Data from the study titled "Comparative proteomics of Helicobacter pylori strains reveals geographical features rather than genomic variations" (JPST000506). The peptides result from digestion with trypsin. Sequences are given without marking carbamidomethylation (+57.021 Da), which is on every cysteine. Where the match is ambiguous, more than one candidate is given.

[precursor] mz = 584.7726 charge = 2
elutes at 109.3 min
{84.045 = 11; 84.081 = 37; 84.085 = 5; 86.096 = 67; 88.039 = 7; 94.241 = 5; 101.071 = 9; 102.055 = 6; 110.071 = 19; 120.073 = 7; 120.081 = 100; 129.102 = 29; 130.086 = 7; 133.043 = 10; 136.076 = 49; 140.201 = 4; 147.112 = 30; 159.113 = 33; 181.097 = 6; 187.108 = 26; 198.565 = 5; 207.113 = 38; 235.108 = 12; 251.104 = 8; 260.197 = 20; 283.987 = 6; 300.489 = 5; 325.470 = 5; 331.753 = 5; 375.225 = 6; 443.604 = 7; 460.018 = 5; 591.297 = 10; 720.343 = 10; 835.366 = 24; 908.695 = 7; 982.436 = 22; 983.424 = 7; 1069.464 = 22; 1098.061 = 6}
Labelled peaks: Imm-E-H2O (84.05); Imm-K-NH3 (84.08); Imm-L/I (86.10); Imm-D (88.04); Imm-E (102.06); Imm-F (120.08); y1-H2O (129.10); y1-NH3 (130.09); y1 (147.11); a2 (159.11); b2 (187.11); SF-CO internal (207.11); SF internal (235.11); y2 (260.20); y3 (375.23); y5 (591.30); y6 (720.34); y7 (835.37); y8 (982.44); y9 (1069.46)
Best hit: VSFDESQ[Deamidated]DLK, 95%
Mods: deamidation on Q7 | Calculated monoisotopic mass: 1167.5295 Da | Mass error: +0.9 ppm | Bond coverage: 8 of 9